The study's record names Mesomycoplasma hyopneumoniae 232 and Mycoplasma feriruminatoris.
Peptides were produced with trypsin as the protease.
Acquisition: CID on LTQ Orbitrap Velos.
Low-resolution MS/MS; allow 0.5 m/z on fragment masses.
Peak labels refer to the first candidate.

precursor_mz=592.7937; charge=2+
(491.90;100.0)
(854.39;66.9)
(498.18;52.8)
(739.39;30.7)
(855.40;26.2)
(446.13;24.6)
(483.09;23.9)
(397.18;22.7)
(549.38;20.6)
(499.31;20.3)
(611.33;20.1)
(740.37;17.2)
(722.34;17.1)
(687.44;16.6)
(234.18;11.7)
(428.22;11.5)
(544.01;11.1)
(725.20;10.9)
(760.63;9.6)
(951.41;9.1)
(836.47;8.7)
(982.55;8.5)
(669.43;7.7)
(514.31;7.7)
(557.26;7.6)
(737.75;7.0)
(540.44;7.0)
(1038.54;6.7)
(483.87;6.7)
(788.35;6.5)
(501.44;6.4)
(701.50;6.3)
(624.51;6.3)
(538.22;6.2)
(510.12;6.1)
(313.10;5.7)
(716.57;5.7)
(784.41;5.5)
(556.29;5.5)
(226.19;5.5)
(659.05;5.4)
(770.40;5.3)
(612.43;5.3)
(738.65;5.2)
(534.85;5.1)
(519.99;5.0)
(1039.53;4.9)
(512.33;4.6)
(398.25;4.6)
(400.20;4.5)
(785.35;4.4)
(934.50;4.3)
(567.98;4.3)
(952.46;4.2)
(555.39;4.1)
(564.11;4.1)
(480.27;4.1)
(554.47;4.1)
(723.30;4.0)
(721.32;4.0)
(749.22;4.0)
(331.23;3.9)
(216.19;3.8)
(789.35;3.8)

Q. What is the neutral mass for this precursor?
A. Computed: 1183.573 Da. Method: (m/z − 1.00728) × 2.

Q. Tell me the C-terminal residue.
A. The residue is lysine (K).

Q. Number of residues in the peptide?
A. Peptide length = 10 residues.

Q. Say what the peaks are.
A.
216.19 → y2-H2O
234.18 → y2
313.10 → b3-H2O
331.23 → b3
397.18 → y3
398.25 → y3 isotope
446.13 → b4
480.27 → y4-H2O
491.90 → y8++
498.18 → y4
499.31 → y4 isotope
549.38 → y9++
556.29 → b5-H2O
557.26 → b5-NH3
611.33 → y5
612.43 → y5 isotope
687.44 → b6
721.32 → y6-H2O
722.34 → y6-NH3
723.30 → y6-NH3 isotope
739.39 → y6
740.37 → y6 isotope
770.40 → b7-H2O
788.35 → b7
789.35 → b7 isotope
836.47 → y7-H2O
854.39 → y7
855.40 → y7 isotope
934.50 → b8-NH3
951.41 → b8
952.46 → b8 isotope
982.55 → y8
1038.54 → b9
1039.53 → b9 isotope

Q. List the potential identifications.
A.
#1 SDKDQITYSK	near certain, 99%

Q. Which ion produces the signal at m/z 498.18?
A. The signal at m/z 498.18 is annotated y4: the last 4 residues (TYSK), charge 1+.

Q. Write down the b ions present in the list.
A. b3, b4, b6, b7, b8 and b9.